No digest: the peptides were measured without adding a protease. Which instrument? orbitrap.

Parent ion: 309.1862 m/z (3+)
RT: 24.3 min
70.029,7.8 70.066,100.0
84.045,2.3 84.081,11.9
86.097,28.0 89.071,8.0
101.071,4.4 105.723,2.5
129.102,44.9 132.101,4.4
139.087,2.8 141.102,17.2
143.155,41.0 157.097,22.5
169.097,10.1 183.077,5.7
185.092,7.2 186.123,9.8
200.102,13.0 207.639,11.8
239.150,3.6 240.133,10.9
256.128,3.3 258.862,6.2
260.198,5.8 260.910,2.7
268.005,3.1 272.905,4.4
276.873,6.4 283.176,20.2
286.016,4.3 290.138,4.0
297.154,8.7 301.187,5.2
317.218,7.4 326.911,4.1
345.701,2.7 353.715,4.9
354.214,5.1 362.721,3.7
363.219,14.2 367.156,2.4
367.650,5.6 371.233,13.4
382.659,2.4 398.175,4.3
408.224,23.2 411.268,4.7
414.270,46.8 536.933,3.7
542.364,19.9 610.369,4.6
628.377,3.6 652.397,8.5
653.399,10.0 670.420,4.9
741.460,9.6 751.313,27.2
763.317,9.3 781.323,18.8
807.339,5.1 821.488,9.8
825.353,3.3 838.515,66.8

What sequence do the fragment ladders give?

The precursor ion (m/z 309.1862, charge 3+) has a neutral mass of 924.537 Da.

Reading from the C-terminal end, the y series starts at water plus a proton (19.018):
y1 132.101: +113.083 = L/I
y2 260.198: +128.097 = K
y3 317.218: +57.020 = G
y4 414.270: +97.052 = P
y5 542.364: +128.094 = K
y6 670.420: +128.056 = Q
y7 741.460: +71.040 = A
y8 838.515: +97.055 = P
The whole peptide (MH+) lies 87.03 above the last y ion, matching S

Here is the b series, read from the N-terminus and starting from a proton (1.007):
b2 185.092: +184.085 = a gap consistent with P + S
b3 256.128: +71.036 = A

Answer: the peptide is SPAQKPGKL, with calculated mass 924.539 Da. Note that the steps do not separate L from I.

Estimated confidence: 99%
Fragment matches: y1 (132.10), y2 (260.20), y3 (317.22), y4 (414.27), y4²⁺ (207.64), y5 (542.36), y6 (670.42), y7 (741.46), y7²⁺ (371.23), y8 (838.52), b2 (185.09), b3 (256.13), y6-NH3 (653.40), y7-NH3²⁺ (362.72), y8-NH3 (821.49), b4-NH3 (367.16), a2 (157.10), int. PA-CO (141.10), int. PA (169.10), int. GK (186.12), int. AQ (200.10), int. KPG (283.18), int. PAQ (297.15), int. QKP (354.21), int. KPGK (411.27), immonium P (70.07), immonium Q-NH3 (84.05), immonium K-NH3 (84.08), immonium L/I (86.10), immonium Q (101.07)